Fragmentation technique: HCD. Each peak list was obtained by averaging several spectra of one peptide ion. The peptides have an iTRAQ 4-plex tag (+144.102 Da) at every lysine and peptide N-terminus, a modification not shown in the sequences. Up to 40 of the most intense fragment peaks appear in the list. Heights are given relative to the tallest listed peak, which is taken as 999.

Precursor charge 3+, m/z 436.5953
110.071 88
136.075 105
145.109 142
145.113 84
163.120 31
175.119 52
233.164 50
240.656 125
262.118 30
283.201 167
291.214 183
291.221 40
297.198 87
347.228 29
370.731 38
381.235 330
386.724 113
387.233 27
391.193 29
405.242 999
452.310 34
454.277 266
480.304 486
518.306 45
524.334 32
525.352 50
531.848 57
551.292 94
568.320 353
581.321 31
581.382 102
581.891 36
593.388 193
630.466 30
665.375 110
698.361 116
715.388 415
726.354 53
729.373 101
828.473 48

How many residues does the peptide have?
Length: 8 residues.

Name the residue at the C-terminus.
Lysine, written K.

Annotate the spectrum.
291.214 -> y1 +K; 454.277 -> y2 +Y; 568.320 -> y3 +N; 715.388 -> y4 +F; 828.473 -> y5 +I; 381.235 -> b2 +VH; 480.304 -> b3 +V; 240.656 -> b3^2; 593.388 -> b4 +I; 297.198 -> b4^2; 370.731 -> b5^2 +F; 551.292 -> y3-17; 698.361 -> y4-17; 452.310 -> a3; 262.118 -> int. FN; 110.071 -> imm. H; 136.075 -> imm. Y; 145.109 -> intact tag

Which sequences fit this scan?
VHVIFNYK, 0.99

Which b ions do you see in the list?
b2, b3, b4 and b5.

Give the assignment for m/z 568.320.
m/z 568.320 represents y3, namely the last 3 residues (NYK), charge 1+.

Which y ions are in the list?
y1, y2, y3, y4 and y5.